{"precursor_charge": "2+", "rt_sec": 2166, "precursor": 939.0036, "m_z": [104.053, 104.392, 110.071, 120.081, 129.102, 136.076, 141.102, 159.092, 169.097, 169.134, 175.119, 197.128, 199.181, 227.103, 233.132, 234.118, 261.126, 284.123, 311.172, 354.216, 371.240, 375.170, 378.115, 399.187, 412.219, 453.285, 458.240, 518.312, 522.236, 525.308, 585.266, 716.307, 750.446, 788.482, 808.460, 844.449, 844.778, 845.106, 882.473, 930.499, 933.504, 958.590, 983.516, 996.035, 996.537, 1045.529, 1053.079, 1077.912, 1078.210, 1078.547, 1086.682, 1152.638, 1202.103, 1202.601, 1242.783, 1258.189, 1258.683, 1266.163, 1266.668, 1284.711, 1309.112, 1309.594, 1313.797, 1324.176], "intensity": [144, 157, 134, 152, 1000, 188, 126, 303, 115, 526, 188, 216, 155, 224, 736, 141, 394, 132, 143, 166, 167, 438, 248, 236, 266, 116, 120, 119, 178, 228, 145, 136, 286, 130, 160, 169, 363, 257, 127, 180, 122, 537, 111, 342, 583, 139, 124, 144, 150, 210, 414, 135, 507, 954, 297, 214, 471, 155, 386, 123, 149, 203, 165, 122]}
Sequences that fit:
1) MMDWAGVKGLAAKFPVR 0.99
Monoisotopic mass: 1875.9852 Da
Intensity explained: 22%
Bond coverage: 9 of 16
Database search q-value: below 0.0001
From protein: Tetratricopeptide repeat protein (Amuc_0543, B2UP11)
Position in protein: 131-147
Protein's organism: Akkermansia muciniphila
Order taken from the database: M1-D3, G6-V7, G9-L10, A11-K13, P15-V16
Assigned peaks: Imm-M = 104.053 | Imm-F = 120.081 | Imm-W = 159.092 | y_1+ = 175.119 | y_3-NH3+ = 354.216 | y_3+ = 371.240 | b_3+ = 378.115 | y_4+ = 518.312 | y_14++ = 750.446 | y_7+ = 788.482 | prec-NH3++ = 930.499 | y_9+ = 958.590 | y_10+ = 1086.682 | y_12+ = 1242.783 | y_13+ = 1313.797

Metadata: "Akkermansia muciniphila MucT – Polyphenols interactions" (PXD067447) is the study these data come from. The sample under study is from Akkermansia muciniphila ATCC BAA-835. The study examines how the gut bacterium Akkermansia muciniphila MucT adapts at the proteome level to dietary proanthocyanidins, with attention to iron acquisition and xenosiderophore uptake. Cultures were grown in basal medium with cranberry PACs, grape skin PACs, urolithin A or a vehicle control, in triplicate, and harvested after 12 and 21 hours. The digesting enzyme was trypsin. Instrument: Orbitrap Exploris 480; fragmentation: HCD.